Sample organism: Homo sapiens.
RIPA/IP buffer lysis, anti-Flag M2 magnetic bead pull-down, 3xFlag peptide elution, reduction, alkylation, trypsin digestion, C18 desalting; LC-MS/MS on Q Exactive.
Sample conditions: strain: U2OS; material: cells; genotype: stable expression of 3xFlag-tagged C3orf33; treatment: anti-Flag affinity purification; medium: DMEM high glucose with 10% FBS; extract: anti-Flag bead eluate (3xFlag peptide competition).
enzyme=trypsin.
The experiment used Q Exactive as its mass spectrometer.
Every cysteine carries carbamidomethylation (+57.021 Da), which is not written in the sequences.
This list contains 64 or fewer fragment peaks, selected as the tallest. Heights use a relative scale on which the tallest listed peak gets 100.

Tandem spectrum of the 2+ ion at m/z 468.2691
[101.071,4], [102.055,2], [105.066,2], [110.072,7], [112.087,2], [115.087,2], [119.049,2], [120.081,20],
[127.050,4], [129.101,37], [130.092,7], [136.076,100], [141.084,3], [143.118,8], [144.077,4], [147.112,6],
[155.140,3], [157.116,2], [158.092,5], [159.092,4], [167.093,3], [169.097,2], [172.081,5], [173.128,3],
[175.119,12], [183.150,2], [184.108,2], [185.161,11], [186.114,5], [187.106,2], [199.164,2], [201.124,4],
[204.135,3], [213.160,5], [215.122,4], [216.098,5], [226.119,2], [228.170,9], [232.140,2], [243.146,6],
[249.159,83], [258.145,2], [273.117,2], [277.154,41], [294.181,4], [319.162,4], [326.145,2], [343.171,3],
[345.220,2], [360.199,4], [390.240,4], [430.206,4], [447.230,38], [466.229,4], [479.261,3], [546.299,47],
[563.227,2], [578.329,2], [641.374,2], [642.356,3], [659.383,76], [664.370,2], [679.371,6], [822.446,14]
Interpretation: LYLVSQGR 99%
Modified residues: none | Chemical formula: C42H70N12O12 | Share of listed intensity explained: 69% | Cleavages seen: 7 of 7 | Protein match: Focadhesin (FOCAD, Q5VW36) | Species: Homo sapiens | Order not fixed by the main ion series: none
Explained peaks: immonium Y 136.076 | a2 249.159 | y6 659.383 | y5 546.299 | b2 277.154 | y4 447.230 | y7 822.446 | y1 175.119 | int. SQ 216.098 | y1-NH3 158.092 | int. LV 213.160 | y3 360.199 | immonium Q 101.071 | b3 390.240 | y4-NH3 430.206 | y6-NH3 642.356 | y3-NH3 343.171 | y6-H2O 641.374 | immonium R-NH3 112.087 | y2 232.140 | int. VS-H2O 169.097 | int. VS 187.106 | int. SQG 273.117